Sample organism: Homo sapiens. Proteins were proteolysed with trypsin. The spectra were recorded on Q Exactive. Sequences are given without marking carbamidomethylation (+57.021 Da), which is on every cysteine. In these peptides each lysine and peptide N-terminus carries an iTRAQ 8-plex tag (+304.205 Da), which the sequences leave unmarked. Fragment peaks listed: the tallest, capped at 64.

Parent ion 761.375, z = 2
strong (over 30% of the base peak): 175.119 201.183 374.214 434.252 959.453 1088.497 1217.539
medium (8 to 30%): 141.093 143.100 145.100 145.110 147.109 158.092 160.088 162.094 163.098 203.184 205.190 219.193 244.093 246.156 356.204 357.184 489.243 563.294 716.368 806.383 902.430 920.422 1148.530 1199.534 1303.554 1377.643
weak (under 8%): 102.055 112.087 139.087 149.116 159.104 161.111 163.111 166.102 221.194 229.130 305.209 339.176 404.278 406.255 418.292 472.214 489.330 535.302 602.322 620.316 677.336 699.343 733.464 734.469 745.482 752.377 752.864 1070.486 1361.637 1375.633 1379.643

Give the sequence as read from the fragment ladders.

Precursor record: m/z 761.375 | charge 2+ | neutral mass 1520.735 Da.

y ions, from the C-terminus, starting at water plus a proton (19.018):
y1 175.119: +156.101 = R
y2 246.156: +71.037 = A
y3 374.214: +128.058 = Q
y4 489.243: +115.029 = D
y5 602.322: +113.079 = L/I
y6 716.368: +114.046 = N
y? 902.430: +186.062 = maybe W, or A + D, or E + G; order not shown
y? 959.453: +57.023 = G
y? 1088.497: +129.044 = E
Final y -> MH+: 433.25 = E with the terminal +304.21

b series, read from the N-terminus, starting from a proton (1.007):
b1 434.252: +433.245 = E with the terminal +304.21
b2 563.294: +129.042 = E
b3 620.316: +57.022 = G
b4 677.336: +57.020 = G
b5 806.383: +129.047 = E
b6 920.422: +114.039 = N
b8 1148.530: +228.108 = maybe D + L/I, or E + V, or M + P; order not shown
Difference between MH+ less water and the last b ion: 355.20 = residues not identified by this step

The sequence assigned to this spectrum is EEGGENLDQAR, and its computed mass is 1520.737 Da. The mass differences alone cannot distinguish L from I.

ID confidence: 99%
Interpreted peaks: 102.055 Imm-E; 112.087 Imm-R-NH3; 158.092 y1-NH3+; 175.119 y1+; 229.130 y2-NH3+; 244.093 internal EN; 246.156 y2+; 305.209 cleaved tag; 356.204 y3-H2O+; 357.184 y3-NH3+; 374.214 y3+; 406.255 a1+; 434.252 b1+; 472.214 y4-NH3+; 489.243 y4+; 535.302 a2+; 563.294 b2+; 602.322 y5+; 620.316 b3+; 677.336 b4+; 699.343 y6-NH3+; 716.368 y6+; 752.377 p-H2O++; 752.864 p-NH3++; 806.383 b5+; 902.430 y8+; 920.422 b6+; 959.453 y9+; 1070.486 y10-H2O+; 1088.497 y10+; 1148.530 b8+